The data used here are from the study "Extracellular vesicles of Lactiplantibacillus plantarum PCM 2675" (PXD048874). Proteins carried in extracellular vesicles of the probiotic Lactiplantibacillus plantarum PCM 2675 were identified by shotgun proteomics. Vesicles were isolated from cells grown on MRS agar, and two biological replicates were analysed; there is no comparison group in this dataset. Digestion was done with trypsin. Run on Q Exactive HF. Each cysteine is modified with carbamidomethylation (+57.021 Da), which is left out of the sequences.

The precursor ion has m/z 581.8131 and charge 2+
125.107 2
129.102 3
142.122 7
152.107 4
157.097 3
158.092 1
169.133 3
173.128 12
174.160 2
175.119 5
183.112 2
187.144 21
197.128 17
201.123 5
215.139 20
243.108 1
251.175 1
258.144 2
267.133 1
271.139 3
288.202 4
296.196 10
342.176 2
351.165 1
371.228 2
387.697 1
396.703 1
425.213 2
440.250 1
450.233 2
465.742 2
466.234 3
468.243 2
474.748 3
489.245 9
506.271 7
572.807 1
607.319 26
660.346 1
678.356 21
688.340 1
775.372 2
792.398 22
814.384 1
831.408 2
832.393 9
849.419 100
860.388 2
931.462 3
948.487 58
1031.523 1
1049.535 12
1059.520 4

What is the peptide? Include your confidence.
LTVGNATW[+31.9898]LR, 0.90

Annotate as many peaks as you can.
849.419 y7, 948.487 y8, 607.319 y4, 792.398 y6, 678.356 y5, 187.144 a2, 215.139 b2, 197.128 b2-H2O, 1049.535 y9, 173.128 internal TV-CO, 296.196 b3-H2O, 489.245 y3-NH3, 832.393 y7-NH3, 506.271 y3, 175.119 y1, 201.123 internal TV, 288.202 y2, 474.748 y8++, 129.102 internal VG-CO, 271.139 internal VGN, 931.462 y8-NH3, 466.234 y8-NH3++, 157.097 internal VG, 183.112 internal TV-H2O, 775.372 y6-NH3, 831.408 y7-H2O, 468.243 b5-NH3, 258.144 internal TVG, 342.176 internal VGNA, 371.228 b4, 425.213 y7++, 465.742 y8-H2O++, 387.697 y6-H2O++, 1031.523 y9-H2O, 660.346 y5-H2O, 572.807 parent-H2O++, 396.703 y6++, 243.108 internal GNA, 158.092 y1-NH3

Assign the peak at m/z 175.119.
The ion at m/z 175.119 is y1, corresponding to the last residue (R), charge 1+.

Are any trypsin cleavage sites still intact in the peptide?
There are none.